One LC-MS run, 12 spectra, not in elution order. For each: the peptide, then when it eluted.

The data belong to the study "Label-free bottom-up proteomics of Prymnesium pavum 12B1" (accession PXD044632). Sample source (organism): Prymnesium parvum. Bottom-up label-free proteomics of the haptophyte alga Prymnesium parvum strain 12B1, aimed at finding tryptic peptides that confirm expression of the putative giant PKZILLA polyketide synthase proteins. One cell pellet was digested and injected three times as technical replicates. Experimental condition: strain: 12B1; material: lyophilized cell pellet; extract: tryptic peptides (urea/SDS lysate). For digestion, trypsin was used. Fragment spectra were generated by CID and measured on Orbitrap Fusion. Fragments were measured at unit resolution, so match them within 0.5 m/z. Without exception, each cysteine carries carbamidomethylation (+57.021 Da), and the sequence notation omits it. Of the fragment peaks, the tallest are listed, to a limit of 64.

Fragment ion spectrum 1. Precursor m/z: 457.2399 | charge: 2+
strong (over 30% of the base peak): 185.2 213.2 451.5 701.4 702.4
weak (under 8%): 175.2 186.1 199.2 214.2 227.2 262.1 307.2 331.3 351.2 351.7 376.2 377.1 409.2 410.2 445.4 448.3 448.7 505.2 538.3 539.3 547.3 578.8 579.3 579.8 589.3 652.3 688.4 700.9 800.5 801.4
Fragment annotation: 409.2 is y3 +FSR, 538.3 is y4 +E, 701.4 is y5 +Y, 351.2 is y5^2+, 800.5 is y6 +V, 213.2 is b2 +IV, 376.2 is b3 +Y, 505.2 is b4 +E, 185.2 is a2, 377.1 is b3 M+1, 410.2 is y3 M+1, 539.3 is y4 M+1
Proposed sequence: IVYEFSR
Confidence: 0.99
RT: 56.4 min

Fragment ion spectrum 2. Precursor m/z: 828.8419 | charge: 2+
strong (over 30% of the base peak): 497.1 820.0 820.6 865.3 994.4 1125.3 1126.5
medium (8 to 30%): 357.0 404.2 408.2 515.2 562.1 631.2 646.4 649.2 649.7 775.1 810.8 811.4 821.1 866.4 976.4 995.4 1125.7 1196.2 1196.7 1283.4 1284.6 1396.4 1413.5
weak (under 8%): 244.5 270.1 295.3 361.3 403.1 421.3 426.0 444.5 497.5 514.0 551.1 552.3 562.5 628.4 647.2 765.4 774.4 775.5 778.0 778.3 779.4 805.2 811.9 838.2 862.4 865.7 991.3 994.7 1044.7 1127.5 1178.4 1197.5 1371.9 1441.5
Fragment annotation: 404.2 is y3 +CPK, 562.1 is y5 +GT, 649.2 is y6 +S, 778.3 is y7 +E, 865.3 is y8 +S, 994.4 is y9 +E, 1125.3 is y10 +M, 1196.7 is y11 +A, 1283.4 is y12 +S, 1441.5 is y14 +AS, 1413.5 is b14, 631.2 is y6-H2O, 976.4 is y9-H2O, 1178.4 is y11-H2O, 270.1 is b3-NH3, 357.0 is b4-NH3, 514.0 is b6-H2O, 515.2 is b6-NH3, 646.4 is b7-NH3, 774.4 is b8-H2O, 775.1 is b8-NH3, 862.4 is b9-NH3, 991.3 is b10-NH3, 1396.4 is b14-NH3, 820.0 is parent-H2O^2+, 647.2 is b7-NH3 M+1
Proposed sequence: QSASSAMESESGTCPK
Confidence: 0.99
RT: 31.9 min

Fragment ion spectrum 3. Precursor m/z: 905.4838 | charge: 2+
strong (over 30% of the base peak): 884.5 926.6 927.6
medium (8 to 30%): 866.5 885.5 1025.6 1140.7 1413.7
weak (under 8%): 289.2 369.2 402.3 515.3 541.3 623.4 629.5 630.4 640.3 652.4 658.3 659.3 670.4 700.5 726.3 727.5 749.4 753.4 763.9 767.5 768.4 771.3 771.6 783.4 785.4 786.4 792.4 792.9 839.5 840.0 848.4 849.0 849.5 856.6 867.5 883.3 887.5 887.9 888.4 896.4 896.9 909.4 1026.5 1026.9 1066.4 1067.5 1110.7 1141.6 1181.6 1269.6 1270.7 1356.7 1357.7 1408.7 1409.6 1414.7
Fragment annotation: 289.2 is y2 +NR, 402.3 is y3 +L, 515.3 is y4 +L, 629.5 is y5 +N, 700.5 is y6 +A, 926.6 is y8 +PE, 1025.6 is y9 +V, 1140.7 is y10 +D, 1269.6 is y11 +E, 1356.7 is y12 +S, 1413.7 is y13 +G, 792.4 is y15^2+ +GL, 670.4 is b7, 785.4 is b8 +D, 884.5 is b9 +V, 1181.6 is b12 +PEA, 1408.7 is b14 +NL, 783.4 is y15-H2O^2+, 652.4 is b7-H2O, 767.5 is b8-H2O, 866.5 is b9-H2O, 369.2 is a4, 856.6 is a9, 896.4 is parent-H2O^2+, 630.4 is y5 M+1, 768.4 is b8-H2O M+1, 786.4 is b8 M+1, 867.5 is b9-H2O M+1, 885.5 is b9 M+1, 927.6 is y8 M+1, 1026.5 is y9 M+1, 1141.6 is y10 M+1, 1270.7 is y11 M+1, 1357.7 is y12 M+1, 1409.6 is b14 M+1, 1414.7 is y13 M+1
Proposed sequence: LLGLGSEDVPEANLLNR
Confidence: 0.99
RT: 103.4 min

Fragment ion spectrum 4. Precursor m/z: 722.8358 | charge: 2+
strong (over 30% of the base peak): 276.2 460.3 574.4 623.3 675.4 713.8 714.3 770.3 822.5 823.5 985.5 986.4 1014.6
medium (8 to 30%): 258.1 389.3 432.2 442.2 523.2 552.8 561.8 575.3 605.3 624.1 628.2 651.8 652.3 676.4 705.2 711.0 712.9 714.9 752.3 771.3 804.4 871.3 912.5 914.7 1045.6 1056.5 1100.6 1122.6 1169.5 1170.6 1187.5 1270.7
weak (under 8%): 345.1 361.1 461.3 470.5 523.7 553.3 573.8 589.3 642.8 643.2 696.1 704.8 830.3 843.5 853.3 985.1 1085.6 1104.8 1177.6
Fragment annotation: 276.2 is y2 +TR, 389.3 is y3 +L, 460.3 is y4 +A, 574.4 is y5 +N, 675.4 is y6 +T, 822.5 is y7 +F, 985.5 is y8 +Y, 1100.6 is y9 +D, 1187.5 is y10 +S, 651.8 is y11^2+ +D, 258.1 is b3 +AAD, 345.1 is b4 +S, 623.3 is b6 +DY, 770.3 is b7 +F, 871.3 is b8 +T, 1056.5 is b10 +NA, 1169.5 is b11 +L, 1270.7 is b12 +T, 804.4 is y7-H2O, 642.8 is y11-H2O^2+, 442.2 is b5-H2O, 605.3 is b6-H2O, 752.3 is b7-H2O, 853.3 is b8-H2O, 432.2 is a5, 714.3 is parent-H2O^2+, 461.3 is y4 M+1, 575.3 is y5 M+1, 624.1 is b6 M+1, 676.4 is y6 M+1, 771.3 is b7 M+1, 823.5 is y7 M+1, 986.4 is y8 M+1
Proposed sequence: AADSDYFTNALTR
Confidence: 0.99
RT: 82.0 min

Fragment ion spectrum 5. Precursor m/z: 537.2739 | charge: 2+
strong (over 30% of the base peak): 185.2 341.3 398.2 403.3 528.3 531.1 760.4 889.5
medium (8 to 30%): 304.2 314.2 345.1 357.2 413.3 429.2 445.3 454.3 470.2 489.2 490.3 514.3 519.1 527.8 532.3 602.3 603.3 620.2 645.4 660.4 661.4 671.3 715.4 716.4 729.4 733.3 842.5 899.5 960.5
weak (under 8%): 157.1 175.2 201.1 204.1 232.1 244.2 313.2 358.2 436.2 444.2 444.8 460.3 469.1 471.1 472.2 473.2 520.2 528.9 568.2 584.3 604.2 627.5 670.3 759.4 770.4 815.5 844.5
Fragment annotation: 175.2 is y1 +R, 304.2 is y2 +E, 403.3 is y3 +V, 532.3 is y4 +E, 645.4 is y5 +L, 760.4 is y6 +D, 889.5 is y7 +E, 445.3 is y7^2+, 960.5 is y8 +A, 185.2 is b2 +LA, 314.2 is b3 +E, 429.2 is b4 +D, 671.3 is b6 +LE, 770.4 is b7 +V, 899.5 is b8 +E, 627.5 is y5-H2O, 514.3 is y4-H2O or a5, 528.3 is parent-H2O^2+
Proposed sequence: LAEDLEVER
Confidence: 0.99
RT: 51.4 min

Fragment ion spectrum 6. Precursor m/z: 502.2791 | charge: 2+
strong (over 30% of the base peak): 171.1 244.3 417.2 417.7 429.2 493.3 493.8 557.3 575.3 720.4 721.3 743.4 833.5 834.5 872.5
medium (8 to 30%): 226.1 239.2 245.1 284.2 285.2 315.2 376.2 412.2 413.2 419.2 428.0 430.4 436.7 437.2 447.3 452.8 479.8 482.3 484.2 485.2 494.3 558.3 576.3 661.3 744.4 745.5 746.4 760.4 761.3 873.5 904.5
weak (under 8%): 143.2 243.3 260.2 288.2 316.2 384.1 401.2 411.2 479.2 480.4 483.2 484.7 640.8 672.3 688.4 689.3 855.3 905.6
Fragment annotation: 244.3 is y2 +PK, 315.2 is y3 +A, 429.2 is y4 +N, 557.3 is y5 +Q, 720.4 is y6 +Y, 833.5 is y7 +L, 417.2 is y7^2+, 904.5 is y8 +A, 452.8 is y8^2+, 171.1 is b2 +VA, 284.2 is b3 +L, 447.3 is b4 +Y, 575.3 is b5 +Q, 689.3 is b6 +N, 760.4 is b7 +A, 226.1 is y2-H2O, 411.2 is y4-H2O, 412.2 is y4-NH3, 672.3 is b6-NH3, 743.4 is b7-NH3, 143.2 is a2, 419.2 is a4, 661.3 is a6, 493.3 is parent-H2O^2+, 413.2 is y4-NH3 M+1, 576.3 is b5 M+1, 721.3 is y6 M+1, 744.4 is b7-NH3 M+1, 761.3 is b7 M+1, 834.5 is y7 M+1, 905.6 is y8 M+1
Proposed sequence: VALYQNAPK
Confidence: 0.99
RT: 38.6 min

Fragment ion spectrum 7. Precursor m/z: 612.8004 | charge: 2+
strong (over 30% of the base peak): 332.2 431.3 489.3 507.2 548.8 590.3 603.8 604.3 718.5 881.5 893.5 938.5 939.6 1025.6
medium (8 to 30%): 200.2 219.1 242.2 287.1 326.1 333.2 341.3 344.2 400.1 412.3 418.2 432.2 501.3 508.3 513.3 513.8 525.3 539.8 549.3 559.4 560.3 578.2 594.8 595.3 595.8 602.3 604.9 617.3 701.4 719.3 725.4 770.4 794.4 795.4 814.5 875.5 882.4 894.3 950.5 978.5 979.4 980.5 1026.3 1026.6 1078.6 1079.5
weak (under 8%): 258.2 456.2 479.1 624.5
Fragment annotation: 332.2 is y3 +GQK, 431.3 is y4 +V, 617.3 is y5 +W, 718.5 is y6 +T, 881.5 is y7 +Y, 938.5 is y8 +G, 1025.6 is y9 +S, 513.3 is y9^2+, 548.8 is y10^2+ +A, 200.2 is b3 +GAA, 287.1 is b4 +S, 344.2 is b5 +G, 507.2 is b6 +Y, 794.4 is b8 +TW, 893.5 is b9 +V, 950.5 is b10 +G, 1078.6 is b11 +Q, 258.2 is y2-NH3, 701.4 is y6-NH3, 326.1 is b5-H2O, 489.3 is b6-H2O, 590.3 is b7-H2O, 875.5 is b9-H2O, 479.1 is a6, 603.8 is parent-H2O^2+, 432.2 is y4 M+1, 508.3 is b6 M+1, 719.3 is y6 M+1, 795.4 is b8 M+1, 882.4 is y7 M+1, 894.3 is b9 M+1, 939.6 is y8 M+1
Proposed sequence: GAASGYTWVGQK
Confidence: 0.99
RT: 54.5 min

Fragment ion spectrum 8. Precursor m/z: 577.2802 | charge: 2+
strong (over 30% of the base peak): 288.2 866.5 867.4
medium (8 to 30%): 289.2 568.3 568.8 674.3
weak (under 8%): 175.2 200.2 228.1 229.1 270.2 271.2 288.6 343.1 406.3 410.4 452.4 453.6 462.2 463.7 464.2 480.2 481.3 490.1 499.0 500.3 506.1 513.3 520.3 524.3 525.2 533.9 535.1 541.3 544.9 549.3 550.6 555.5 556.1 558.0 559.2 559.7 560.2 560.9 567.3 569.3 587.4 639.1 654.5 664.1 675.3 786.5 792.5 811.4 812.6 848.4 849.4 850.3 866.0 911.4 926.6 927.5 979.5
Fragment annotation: 175.2 is y1 +R, 288.2 is y2 +I, 500.3 is y4 +PD, 587.4 is y5 +S, 674.3 is y6 +S, 811.4 is y7 +H, 406.3 is y7^2+, 926.6 is y8 +D, 463.7 is y8^2+, 228.1 is b2 +NL, 480.2 is b4 +DH, 567.3 is b5 +S, 866.5 is b8 +SPD, 979.5 is b9 +I, 271.2 is y2-NH3, 848.4 is b8-H2O, 849.4 is b8-NH3, 200.2 is a2, 452.4 is a4, 568.3 is parent-H2O^2+, 481.3 is b4 M+1, 675.3 is y6 M+1, 812.6 is y7 M+1, 850.3 is b8-NH3 M+1, 867.4 is b8 M+1, 927.5 is y8 M+1
Proposed sequence: NLDHSSPDIR
Confidence: 0.99
RT: 24.4 min

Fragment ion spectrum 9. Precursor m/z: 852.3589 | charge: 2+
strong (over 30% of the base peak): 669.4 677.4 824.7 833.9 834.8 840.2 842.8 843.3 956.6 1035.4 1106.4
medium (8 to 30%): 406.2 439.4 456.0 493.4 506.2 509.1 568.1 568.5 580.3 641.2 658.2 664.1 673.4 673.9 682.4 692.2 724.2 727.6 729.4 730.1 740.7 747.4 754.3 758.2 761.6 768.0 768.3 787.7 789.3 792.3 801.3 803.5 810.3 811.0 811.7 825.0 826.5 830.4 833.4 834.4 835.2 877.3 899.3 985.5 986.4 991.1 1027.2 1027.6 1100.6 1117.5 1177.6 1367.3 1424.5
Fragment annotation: 677.4 is y6, 792.3 is y7 +D, 1035.4 is y9 +WG, 1106.4 is y10 +A, 1177.6 is y11 +A, 669.4 is b6, 580.3 is b5-H2O, 1424.5 is b13-H2O, 843.3 is parent-H2O^2+
Proposed sequence: EYYAAAWGDEAQSDK
Confidence: 0.99
RT: 70.5 min

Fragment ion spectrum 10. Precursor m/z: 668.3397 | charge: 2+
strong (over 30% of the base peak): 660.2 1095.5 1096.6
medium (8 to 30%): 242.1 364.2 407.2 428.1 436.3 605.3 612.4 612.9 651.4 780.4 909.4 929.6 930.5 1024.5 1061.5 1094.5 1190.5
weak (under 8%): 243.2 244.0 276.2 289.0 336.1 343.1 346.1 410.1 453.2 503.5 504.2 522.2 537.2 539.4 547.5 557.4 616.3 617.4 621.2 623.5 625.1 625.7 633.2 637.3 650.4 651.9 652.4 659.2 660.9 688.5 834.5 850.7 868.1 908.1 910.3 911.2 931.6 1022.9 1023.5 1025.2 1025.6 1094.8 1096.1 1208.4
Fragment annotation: 276.2 is y2 +EK, 650.4 is y5 +FNI, 1023.5 is y8 +DEE, 1094.5 is y9 +A, 242.1 is b2 +LK, 428.1 is b4 +AD, 557.4 is b5 +E, 930.5 is b8-NH3, 660.2 is parent-NH3^2+, 931.6 is b8-NH3 M+1
Proposed sequence: LKADEEFNIEK
Confidence: 0.99
RT: 52.0 min

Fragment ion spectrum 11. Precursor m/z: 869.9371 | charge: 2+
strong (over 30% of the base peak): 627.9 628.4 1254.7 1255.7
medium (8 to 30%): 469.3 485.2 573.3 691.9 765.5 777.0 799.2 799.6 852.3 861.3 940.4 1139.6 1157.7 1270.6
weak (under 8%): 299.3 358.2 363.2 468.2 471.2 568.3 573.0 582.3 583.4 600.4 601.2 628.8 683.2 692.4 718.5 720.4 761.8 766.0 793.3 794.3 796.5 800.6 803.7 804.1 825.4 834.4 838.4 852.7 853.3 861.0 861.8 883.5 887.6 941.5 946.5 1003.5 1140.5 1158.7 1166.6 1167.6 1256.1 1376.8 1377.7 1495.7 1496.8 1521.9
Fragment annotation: 363.2 is y3 +TSR, 573.3 is y5 +PI, 799.6 is y7 +PE, 946.5 is y8 +F, 1003.5 is y9 +G, 1157.7 is y11 +PG, 1254.7 is y12 +P, 627.9 is y12^2+, 691.9 is y13^2+ +Q, 720.4 is y14^2+ +G, 777.0 is y15^2+ +I, 485.2 is b5, 582.3 is b6 +P, 793.3 is b9 +PGG, 940.4 is b10 +F, 1166.6 is b12 +PE, 1376.8 is b14 +PI, 1139.6 is y11-H2O, 468.2 is b5-NH3, 718.5 is b8-H2O, 765.5 is a9, 861.0 is parent-H2O^2+, 800.6 is y7 M+1, 941.5 is b10 M+1, 1158.7 is y11 M+1, 1167.6 is b12 M+1, 1255.7 is y12 M+1, 1377.7 is b14 M+1
Proposed sequence: GEIGQPPGGFPEPITSR
Confidence: 0.99
RT: 80.4 min

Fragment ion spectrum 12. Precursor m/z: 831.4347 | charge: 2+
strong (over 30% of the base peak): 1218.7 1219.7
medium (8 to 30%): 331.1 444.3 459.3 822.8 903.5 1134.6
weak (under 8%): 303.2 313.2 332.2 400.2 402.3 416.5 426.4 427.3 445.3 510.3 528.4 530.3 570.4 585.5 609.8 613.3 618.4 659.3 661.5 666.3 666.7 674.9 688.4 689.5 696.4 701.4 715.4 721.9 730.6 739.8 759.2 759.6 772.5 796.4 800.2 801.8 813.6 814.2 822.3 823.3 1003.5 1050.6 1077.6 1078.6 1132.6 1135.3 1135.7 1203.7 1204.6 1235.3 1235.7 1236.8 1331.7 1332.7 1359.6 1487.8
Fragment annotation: 402.3 is y3 +VQR, 459.3 is y4 +G, 530.3 is y5 +A, 659.3 is y6 +E, 772.5 is y7 +L, 903.5 is y8 +M, 1050.6 is y9 +F, 1218.7 is y11 +PA, 609.8 is y11^2+, 331.1 is b3 +TTQ, 444.3 is b4 +I, 1003.5 is b9, 1132.6 is b10 +E, 1203.7 is b11 +A, 1359.6 is b13 +GV, 1487.8 is b14 +Q, 313.2 is b3-H2O, 426.4 is b4-H2O, 822.8 is parent-H2O^2+, 445.3 is b4 M+1, 1204.6 is b11 M+1, 1219.7 is y11 M+1
Proposed sequence: TTQIPAFMLEAGVQR
Confidence: 0.99
RT: 97.1 min